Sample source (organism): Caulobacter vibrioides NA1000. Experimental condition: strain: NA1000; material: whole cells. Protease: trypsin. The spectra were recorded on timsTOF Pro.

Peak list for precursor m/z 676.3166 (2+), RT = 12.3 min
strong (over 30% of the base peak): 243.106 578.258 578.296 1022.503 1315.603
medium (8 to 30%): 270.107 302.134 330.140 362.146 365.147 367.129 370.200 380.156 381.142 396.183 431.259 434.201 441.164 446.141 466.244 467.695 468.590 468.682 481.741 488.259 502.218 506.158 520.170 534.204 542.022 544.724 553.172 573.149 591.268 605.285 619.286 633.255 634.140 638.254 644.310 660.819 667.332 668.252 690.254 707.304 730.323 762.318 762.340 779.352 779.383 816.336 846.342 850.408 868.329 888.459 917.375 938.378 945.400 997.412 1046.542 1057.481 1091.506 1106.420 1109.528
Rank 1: NQSATANSM[Oxidation]NAVK
Probability: 99%
Mods: oxidation on M9
Molecular formula: C52H90N18O22S
Matched intensity: 33%
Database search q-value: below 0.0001
Protein: Flagellin FljN (fljN, O52530)
Residues: 54-66
Species: Caulobacter vibrioides
Precursor neutral mass: 1350.619 Da
Fragment annotation:
| m/z | ion |
|---|---|
| 243.106 | b2 |
| 330.140 | b3 |
| 431.259 | y4 |
| 502.218 | b5 |
| 578.296 | y5 |
| 619.286 | y12^2+ |
| 762.340 | y7-NH3 |
| 779.383 | y7 |
| 850.408 | y8 |
| 1022.503 | y10 |
| 1091.506 | y11-H2O |
| 1109.528 | y11 |